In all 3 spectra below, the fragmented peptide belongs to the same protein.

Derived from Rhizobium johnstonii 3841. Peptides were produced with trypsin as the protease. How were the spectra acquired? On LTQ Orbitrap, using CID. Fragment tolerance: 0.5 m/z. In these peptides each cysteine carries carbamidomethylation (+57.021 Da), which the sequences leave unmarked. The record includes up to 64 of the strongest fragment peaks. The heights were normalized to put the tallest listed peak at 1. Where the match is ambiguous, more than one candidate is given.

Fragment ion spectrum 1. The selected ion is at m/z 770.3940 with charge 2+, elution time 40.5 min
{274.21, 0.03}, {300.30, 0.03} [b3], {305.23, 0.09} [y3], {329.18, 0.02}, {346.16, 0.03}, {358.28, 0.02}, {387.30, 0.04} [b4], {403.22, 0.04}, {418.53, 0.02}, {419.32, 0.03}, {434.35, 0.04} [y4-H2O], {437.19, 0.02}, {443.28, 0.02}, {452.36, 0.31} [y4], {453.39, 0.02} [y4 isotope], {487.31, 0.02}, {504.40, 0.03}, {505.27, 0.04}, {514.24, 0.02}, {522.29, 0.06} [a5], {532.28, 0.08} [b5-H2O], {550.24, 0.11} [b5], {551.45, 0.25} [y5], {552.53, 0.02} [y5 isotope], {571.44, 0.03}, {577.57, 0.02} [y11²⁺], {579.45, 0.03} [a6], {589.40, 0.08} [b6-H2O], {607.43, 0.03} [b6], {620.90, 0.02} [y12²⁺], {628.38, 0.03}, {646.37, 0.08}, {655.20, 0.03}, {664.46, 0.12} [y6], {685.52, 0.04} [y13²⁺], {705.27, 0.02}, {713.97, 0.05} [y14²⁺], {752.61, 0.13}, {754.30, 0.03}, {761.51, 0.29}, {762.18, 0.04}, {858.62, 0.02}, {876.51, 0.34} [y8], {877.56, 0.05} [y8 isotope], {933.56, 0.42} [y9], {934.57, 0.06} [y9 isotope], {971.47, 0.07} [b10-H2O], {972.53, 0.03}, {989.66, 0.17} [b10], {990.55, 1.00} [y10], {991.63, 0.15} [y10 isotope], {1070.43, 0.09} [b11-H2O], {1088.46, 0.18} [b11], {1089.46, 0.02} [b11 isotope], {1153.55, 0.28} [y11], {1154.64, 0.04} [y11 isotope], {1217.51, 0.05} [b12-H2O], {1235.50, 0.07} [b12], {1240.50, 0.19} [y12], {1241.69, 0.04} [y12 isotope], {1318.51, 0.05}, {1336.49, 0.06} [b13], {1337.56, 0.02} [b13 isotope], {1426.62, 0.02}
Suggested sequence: IGESYGGPDIVFTGK
Estimated confidence: firm, 99%

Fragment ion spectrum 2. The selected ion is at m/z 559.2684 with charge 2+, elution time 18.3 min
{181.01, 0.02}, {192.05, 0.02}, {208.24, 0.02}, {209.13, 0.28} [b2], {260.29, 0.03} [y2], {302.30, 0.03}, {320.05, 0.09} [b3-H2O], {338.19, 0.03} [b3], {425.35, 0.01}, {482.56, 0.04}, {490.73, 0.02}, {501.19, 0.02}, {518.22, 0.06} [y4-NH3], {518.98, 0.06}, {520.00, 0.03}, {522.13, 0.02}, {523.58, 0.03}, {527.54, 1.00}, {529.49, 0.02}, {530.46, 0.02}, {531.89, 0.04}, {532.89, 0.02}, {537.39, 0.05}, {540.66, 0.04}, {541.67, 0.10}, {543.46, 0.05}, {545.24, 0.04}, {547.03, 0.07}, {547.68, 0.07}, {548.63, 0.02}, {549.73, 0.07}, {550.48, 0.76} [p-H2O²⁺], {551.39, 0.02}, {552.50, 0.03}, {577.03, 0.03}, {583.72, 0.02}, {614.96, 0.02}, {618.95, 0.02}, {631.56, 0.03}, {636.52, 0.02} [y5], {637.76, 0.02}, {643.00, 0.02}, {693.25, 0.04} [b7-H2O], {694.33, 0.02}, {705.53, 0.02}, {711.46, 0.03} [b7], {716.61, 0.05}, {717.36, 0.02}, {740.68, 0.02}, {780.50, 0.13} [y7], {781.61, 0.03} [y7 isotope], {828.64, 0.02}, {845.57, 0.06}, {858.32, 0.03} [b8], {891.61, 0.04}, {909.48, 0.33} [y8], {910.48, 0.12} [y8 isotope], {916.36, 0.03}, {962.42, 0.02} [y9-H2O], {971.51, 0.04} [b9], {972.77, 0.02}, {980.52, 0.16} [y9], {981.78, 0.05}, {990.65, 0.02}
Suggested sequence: HAESGTQM[Oxidation]LK
Estimated confidence: firm, 99%

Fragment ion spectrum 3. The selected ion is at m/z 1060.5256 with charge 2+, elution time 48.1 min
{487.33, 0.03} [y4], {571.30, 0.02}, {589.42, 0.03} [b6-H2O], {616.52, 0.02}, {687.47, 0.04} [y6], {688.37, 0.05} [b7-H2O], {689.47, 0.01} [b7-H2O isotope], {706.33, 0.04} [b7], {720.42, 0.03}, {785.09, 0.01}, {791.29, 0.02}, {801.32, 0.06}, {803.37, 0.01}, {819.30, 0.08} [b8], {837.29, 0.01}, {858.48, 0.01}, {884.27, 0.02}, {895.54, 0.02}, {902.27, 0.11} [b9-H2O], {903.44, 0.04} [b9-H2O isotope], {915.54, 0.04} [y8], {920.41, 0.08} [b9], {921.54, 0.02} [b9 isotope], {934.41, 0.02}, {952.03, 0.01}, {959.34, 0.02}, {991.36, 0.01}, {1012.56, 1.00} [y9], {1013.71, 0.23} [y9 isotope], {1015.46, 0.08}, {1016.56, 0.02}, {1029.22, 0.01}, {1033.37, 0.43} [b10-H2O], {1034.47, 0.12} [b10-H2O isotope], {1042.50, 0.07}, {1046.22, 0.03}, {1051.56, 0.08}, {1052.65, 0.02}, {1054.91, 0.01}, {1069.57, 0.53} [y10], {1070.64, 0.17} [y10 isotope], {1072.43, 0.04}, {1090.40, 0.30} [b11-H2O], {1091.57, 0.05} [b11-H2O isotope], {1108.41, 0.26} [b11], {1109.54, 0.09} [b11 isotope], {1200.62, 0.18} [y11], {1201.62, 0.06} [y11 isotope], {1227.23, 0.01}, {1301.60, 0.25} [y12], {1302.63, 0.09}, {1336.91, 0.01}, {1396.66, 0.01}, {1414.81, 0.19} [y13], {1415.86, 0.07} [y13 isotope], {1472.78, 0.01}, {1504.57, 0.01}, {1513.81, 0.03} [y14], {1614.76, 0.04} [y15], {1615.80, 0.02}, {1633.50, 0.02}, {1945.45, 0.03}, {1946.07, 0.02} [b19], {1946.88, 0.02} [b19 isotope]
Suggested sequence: YGGEVTVLTMGPPMAEQALR
Estimated confidence: firm, 99%

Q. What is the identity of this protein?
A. FixA electron transfer protein (fixA, Q1M7V4).

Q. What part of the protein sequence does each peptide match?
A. YGGEVTVLTMGPPMAEQALR (52-71), IGESYGGPDIVFTGK (108-122), HAESGTQMLK (166-175).

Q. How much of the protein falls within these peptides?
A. They cover 16% of the protein, 45 of its 283 residues.